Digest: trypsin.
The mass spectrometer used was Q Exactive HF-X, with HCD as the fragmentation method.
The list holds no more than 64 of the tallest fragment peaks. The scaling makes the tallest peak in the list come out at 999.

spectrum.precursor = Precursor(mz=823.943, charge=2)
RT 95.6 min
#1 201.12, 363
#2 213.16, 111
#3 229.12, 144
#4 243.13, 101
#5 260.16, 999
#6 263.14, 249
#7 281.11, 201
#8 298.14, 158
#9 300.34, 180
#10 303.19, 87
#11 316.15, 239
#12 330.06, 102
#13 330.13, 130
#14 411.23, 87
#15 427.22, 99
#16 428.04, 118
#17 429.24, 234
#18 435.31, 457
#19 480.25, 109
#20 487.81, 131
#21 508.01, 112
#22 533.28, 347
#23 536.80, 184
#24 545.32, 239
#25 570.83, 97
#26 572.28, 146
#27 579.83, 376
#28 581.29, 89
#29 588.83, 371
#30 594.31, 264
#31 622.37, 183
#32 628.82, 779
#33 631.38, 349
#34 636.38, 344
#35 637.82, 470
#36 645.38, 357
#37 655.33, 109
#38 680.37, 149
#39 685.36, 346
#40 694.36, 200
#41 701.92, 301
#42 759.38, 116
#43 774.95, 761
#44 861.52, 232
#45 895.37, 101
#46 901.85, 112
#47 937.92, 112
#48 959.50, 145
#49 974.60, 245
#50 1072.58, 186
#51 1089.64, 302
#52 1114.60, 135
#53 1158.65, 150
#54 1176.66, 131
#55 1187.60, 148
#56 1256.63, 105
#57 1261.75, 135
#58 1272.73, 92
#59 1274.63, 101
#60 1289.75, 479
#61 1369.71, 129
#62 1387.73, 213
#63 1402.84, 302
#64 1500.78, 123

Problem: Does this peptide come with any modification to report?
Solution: Yes: a heavy SILAC label on R1, phosphorylation on S2 and a SILAC label on K4.

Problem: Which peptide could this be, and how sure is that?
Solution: R[Label:13C(6)]S[Phospho]AK[Label:2H(4)]PETVIDSLLQ (almost certain)

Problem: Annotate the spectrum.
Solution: y2 260.16 | y10 1114.60 | b2 330.13 | b4 533.28 | b6 759.38 | b8 959.50 | b8^2 480.25 | b9 1072.58 | b9^2 536.80 | b10 1187.60 | b10^2 594.31 | b11 1274.63 | b11^2 637.82 | b12 1387.73 | b12^2 694.36 | b13 1500.78 | y2-17 243.13 | b3-98 303.19 | b4-98 435.31 | b8-98 861.52 | b9-98 974.60 | b9-98^2 487.81 | b10-98 1089.64 | b10-98^2 545.32 | b11-98 1176.66 | b11-18 1256.63 | b11-98^2 588.83 | b11-18^2 628.82 | b12-98 1289.75 | b12-18 1369.71 | b12-98^2 645.38 | b12-18^2 685.36 | b13-98 1402.84 | b13-98^2 701.92 | p-98^2 774.95 | internal TV 201.12 | internal VI 213.16 | internal ID 229.12 | internal IDS-18 298.14 | internal IDS 316.15 | internal PETV 427.22 | internal TVID 429.24 | internal PETVID 655.33

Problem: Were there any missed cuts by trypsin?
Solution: There are none.